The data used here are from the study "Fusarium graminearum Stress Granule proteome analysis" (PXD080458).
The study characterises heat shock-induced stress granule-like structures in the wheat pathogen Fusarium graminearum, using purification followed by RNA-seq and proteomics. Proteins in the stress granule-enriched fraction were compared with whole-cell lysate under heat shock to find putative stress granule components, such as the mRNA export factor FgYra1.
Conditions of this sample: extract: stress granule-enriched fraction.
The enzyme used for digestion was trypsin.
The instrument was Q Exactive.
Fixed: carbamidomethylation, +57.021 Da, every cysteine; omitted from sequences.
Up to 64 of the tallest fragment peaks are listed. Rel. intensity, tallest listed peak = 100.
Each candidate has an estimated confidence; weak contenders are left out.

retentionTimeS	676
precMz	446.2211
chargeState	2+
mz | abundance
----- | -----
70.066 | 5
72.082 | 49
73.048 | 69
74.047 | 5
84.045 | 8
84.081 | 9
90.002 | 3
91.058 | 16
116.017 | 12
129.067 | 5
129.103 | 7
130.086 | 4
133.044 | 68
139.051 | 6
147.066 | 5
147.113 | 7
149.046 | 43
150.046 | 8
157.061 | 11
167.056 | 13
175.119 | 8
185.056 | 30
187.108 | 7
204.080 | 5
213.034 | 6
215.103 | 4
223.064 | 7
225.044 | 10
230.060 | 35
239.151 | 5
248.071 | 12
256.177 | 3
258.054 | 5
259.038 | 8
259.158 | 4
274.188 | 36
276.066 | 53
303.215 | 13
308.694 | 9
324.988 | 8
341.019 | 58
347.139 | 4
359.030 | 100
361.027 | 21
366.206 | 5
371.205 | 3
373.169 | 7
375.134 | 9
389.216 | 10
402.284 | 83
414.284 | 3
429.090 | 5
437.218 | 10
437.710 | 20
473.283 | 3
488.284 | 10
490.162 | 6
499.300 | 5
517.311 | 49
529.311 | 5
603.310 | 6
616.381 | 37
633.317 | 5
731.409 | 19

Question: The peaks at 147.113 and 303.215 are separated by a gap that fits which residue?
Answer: With a residue mass of 156.101, arginine (R) matches the gap of 156.102.

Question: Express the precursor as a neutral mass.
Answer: Taking the proton mass 1.00728 off the m/z and then multiplying by 2 gives 890.428 Da.

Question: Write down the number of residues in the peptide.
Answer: The peptide is 7 residues long.

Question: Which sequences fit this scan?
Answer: {"CDVDVRK": 0.99}

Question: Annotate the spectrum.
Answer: {"y1": 147.11, "y2": 303.22, "y3": 402.28, "y4": 517.31, "y4²⁺": 259.16, "y5": 616.38, "y5²⁺": 308.69, "y6": 731.41, "y6²⁺": 366.21, "b2": 276.07, "b3": 375.13, "b4": 490.16, "b6²⁺": 373.17, "y1-H2O": 129.10, "y1-NH3": 130.09, "y4-H2O": 499.30, "b2-H2O": 258.05, "a1": 133.04, "a2": 248.07, "a3": 347.14, "p-H2O²⁺": 437.22, "p-NH3²⁺": 437.71, "DV-CO internal": 187.11, "DV internal": 215.10, "VR internal": 256.18, "DVR internal": 371.21, "imm. V": 72.08, "imm. K-NH3": 84.08}

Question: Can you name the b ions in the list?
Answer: b2, b3, b4 and b6.

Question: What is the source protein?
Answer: Uncharacterized protein (FUG_LOCUS421443, A0A2H3HM62, Gibberella zeae), residues 285 to 291.

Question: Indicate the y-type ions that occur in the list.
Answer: y1, y2, y3, y4, y5 and y6.

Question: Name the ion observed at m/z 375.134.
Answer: The peak at m/z 375.134 comes from b3, that is, the first 3 residues (CDV), charge 1+.